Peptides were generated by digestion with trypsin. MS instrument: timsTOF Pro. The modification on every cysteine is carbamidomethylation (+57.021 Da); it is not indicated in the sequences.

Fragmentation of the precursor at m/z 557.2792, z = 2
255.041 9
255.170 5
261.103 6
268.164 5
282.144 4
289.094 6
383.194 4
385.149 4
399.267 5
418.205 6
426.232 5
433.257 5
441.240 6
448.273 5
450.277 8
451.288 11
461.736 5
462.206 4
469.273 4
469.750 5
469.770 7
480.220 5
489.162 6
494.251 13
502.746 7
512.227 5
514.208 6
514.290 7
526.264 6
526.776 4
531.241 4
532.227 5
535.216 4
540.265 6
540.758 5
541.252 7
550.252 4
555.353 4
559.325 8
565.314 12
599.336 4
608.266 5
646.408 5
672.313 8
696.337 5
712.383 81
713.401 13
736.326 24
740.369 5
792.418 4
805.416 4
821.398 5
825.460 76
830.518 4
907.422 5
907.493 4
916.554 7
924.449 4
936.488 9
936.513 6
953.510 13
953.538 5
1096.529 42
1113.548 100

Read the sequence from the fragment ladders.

A precursor at m/z 557.2792 with charge 2+ means a neutral mass of 1112.544 Da.

y ions: C-terminus first, starting mass water plus a proton (19.018):
y? 450.277: +431.259 = a stretch of undetermined residues
y? 565.314: +115.037 = D
y? 712.383: +147.069 = F
y? 825.460: +113.077 = L/I
y? 953.510: +128.050 = Q
From the last y ion to the whole peptide (MH+): 160.04 = C(+57.02)

The steps fix CQLFD<gap 431.259>, where a mass stands for residues that they leave open. Leu and Ile weigh the same, so both are written L.

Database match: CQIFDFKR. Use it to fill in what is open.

431.259 Da is FKR, whose residues add up to 431.264.
Whole peptide: calculated 1112.544 Da, measured 1112.544.

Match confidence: confident
What each peak is:
a2 261.103
b2 289.094
b3-NH3 385.149
y3-NH3 433.257
y3 450.277
b4-H2O 531.241
b4-NH3 532.227
y4 565.314
y5 712.383
y6 825.460
y7-NH3 936.488
y7 953.510
prec 1113.548